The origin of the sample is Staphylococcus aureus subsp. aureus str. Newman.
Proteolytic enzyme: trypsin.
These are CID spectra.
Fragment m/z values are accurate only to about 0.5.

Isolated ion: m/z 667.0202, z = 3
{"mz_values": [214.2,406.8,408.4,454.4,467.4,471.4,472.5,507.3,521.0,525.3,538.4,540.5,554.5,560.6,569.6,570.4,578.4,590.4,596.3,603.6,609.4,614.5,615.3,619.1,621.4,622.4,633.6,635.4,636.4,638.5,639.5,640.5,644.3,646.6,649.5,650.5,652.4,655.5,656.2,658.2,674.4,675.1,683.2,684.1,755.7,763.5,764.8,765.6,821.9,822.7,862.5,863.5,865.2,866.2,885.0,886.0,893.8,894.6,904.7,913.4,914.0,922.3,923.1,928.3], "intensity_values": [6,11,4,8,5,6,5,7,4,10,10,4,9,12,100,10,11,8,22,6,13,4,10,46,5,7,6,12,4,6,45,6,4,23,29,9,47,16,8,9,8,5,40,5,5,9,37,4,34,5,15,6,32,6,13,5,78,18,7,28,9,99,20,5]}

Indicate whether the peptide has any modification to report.
Yep: carbamidomethylation on the N-terminus.

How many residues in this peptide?
17 residues long.

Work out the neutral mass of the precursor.
First m/z − 1.00728, then × 3: 1998.039 Da.

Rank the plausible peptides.
[Carbamidomethyl]-VGGSNYQVPVEVRPERR, probability 85%

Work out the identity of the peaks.
ion	m/z
b2	214.2
y6 2+	406.8
y9 2+	569.6
y15 3+	596.3
y16 3+	615.3
y10 2+	619.1
b6	635.4
b6 isotope	636.4
y11 2+	683.2
b7	763.5
y12 2+	764.8
y13 2+	821.9
b8	862.5
b8 isotope	863.5
y14 2+	865.2
y15 2+	893.8
y16 2+	922.3

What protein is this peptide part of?
Small ribosomal subunit protein uS7 (rpsG, A6QEJ8), residues 80 to 96.

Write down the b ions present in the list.
b2, b6, b7 and b8.

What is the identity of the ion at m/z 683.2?
Ion: y11 2+. m/z: 683.2. Corresponds to the last 11 residues (QVPVEVRPERR), charge 2+.

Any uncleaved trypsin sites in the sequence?
1, after R16.